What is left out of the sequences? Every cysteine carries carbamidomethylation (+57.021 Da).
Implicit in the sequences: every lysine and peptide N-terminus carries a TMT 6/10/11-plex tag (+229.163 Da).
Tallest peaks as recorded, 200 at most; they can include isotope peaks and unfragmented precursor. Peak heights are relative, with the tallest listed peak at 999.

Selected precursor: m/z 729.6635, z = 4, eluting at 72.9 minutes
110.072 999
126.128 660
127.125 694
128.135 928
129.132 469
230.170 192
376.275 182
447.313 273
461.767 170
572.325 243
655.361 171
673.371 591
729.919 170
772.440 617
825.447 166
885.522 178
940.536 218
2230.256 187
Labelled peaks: 376.275: y1, 447.313: y2, 940.536: y6, 572.325: b3, 673.371: b4, 772.440: b5, 885.522: b6, 825.447: b14^2+, 461.767: y6-H2O^2+, 655.361: b4-H2O, 110.072: immonium H, 230.170: intact tag, 126.128: tag reporter, 127.125: tag reporter, 128.135: tag reporter, 129.132: tag reporter
Sequence: DQVTVIGAGVTLHEALAAHDQLAK
Estimated confidence: 90%
PTMs: only the fixed ones
Molecular formula: C123[13C]8H217N33[15N]2O39
Monoisotopic mass: 2914.6282 Da
Error: -1.1 ppm
Share of listed intensity explained: 95%
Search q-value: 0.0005
Protein: transketolase (tktb, Q6PHI8)
Protein's organism: Danio rerio
Precursor neutral mass: 2914.625 Da

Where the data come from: In terms of species, the sample is from Danio rerio. Conditions of this sample: material: testis; time: 21 days exposure. The digesting enzyme was trypsin. Spectrometer: Q Exactive.